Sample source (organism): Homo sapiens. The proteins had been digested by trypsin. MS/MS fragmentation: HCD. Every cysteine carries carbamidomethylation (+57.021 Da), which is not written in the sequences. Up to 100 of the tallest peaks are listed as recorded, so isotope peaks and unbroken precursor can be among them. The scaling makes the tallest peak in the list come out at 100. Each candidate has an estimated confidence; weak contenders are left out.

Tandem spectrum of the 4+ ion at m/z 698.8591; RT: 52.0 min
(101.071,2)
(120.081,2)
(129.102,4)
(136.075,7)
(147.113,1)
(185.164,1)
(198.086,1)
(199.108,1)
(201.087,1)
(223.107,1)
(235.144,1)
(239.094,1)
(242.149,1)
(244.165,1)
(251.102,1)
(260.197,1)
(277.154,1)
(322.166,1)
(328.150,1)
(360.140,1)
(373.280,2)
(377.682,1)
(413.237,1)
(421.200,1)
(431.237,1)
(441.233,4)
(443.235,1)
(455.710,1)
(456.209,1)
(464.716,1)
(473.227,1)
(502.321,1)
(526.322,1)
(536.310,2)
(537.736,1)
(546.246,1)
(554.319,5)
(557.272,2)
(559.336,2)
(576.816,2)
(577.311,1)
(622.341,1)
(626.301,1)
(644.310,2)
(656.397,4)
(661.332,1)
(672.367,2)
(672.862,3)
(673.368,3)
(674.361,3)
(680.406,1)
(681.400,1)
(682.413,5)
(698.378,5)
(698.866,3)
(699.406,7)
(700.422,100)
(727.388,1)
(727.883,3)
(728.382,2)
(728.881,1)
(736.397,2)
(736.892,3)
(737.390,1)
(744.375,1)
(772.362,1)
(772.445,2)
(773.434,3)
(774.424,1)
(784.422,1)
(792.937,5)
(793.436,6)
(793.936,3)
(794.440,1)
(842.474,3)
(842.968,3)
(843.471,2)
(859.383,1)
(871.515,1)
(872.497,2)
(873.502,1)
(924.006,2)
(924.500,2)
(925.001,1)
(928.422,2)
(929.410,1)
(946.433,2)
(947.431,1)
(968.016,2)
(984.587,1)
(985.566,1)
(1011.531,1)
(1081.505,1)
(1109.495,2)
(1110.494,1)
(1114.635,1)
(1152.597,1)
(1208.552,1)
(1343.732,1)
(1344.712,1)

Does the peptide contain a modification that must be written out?
No, none.

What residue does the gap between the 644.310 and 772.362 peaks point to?
Gap of 128.052 observed, consistent with residue mass 128.059 for glutamine (Q).

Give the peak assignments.
y3 +QQR: 431.24
y4 +K: 559.34
y6 +VN: 772.45
y7 +V: 871.52
y8 +L: 984.59
y11 +TEE: 1343.73
y11^2: 672.37
y12^2 +Q: 736.40
y13^2 +L: 792.94
y14^2 +V: 842.47
y15^2 +Y: 924.01
y17^3 +SS: 674.36
b4: 443.24
b6 +GG: 557.27
b7 +S: 644.31
b8 +Q: 772.36
b10 +SS: 946.43
b11 +Y: 1109.50
b12 +V: 1208.55
b13^2 +L: 661.33
y12-H2O^2: 727.39
y12-NH3^2: 727.88
y13-NH3^2: 784.42
b7-H2O: 626.30
b8-H2O^2: 377.68
b9-H2O^2: 421.20
b10-H2O: 928.42
b10-NH3: 929.41
b10-H2O^2: 464.72
b11-H2O^2: 546.25
a8: 744.38
a11: 1081.51
parent^4: 698.87
internal TEE: 360.14
internal TEEL: 473.23
imm. Q: 101.07
imm. Y: 136.08
y11^2 13C: 672.86
y11^2 13C2: 673.37
y12-NH3^2 13C: 728.38
y12-NH3^2 13C2: 728.88
y12^2 13C: 736.89
y12^2 13C2: 737.39
y13^2 13C: 793.44
y13^2 13C2: 793.94
y13^2 13C3: 794.44
y15^2 13C: 924.50
y15^2 13C2: 925.00
b10 13C: 947.43
b11 13C: 1110.49

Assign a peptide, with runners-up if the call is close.
- GRTQGGSQSSYVLQTEELVVNKQQR [probable]

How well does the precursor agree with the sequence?
The expected m/z is 698.8626, making the error -5.0 ppm.

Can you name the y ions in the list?
y3, y4, y6, y7, y8, y11, y12, y13, y14, y15 and y17.

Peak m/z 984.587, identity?
You are looking at y8 at m/z 984.587, which corresponds to the last 8 residues (LVVNKQQR), charge 1+.